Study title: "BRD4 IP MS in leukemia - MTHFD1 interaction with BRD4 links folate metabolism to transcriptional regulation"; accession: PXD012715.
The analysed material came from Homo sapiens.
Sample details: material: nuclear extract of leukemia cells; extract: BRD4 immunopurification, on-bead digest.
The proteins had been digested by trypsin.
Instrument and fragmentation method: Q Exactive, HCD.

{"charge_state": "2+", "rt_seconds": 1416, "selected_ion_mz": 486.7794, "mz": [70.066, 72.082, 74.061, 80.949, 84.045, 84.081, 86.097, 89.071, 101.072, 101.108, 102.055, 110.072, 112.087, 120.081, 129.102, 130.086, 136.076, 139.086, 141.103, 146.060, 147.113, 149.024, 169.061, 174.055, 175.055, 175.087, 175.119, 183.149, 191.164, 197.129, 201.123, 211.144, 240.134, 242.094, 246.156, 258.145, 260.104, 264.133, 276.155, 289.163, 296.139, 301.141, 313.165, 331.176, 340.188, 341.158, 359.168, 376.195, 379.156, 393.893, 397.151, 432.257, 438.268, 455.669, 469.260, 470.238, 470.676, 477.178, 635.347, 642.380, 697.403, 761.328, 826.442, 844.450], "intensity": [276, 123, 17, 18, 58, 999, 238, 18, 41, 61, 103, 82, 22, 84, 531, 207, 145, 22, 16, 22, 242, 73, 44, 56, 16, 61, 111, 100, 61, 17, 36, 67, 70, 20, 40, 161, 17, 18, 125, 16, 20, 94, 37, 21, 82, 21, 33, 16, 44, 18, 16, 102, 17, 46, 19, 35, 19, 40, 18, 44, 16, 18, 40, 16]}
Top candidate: KW[+15.9949]GVPIEK
Estimated probability: 90%
Monoisotopic mass: 971.5440 Da; Matched intensity: 66%; Backbone bonds with an ion: 4 of 7; From protein: DNA topoisomerase 1 (TOP1, P11387); Position in protein: 735-742
Identified fragments: 147.113: y1, 276.155: y2, 642.380: y6, 844.450: y7, 331.176: b2, 697.403: b6, 826.442: b7, 129.102: y1-H2O, 130.086: y1-NH3, 258.145: y2-H2O, 313.165: b2-H2O, 469.260: b4-H2O, 470.238: b4-NH3, 101.108: a1, 340.188: internal PIE, 359.168: internal W[+15.9949]GV, 70.066: immonium P, 72.082: immonium V, 84.045: immonium E-H2O, 84.081: immonium K-NH3, 86.097: immonium L/I, 102.055: immonium E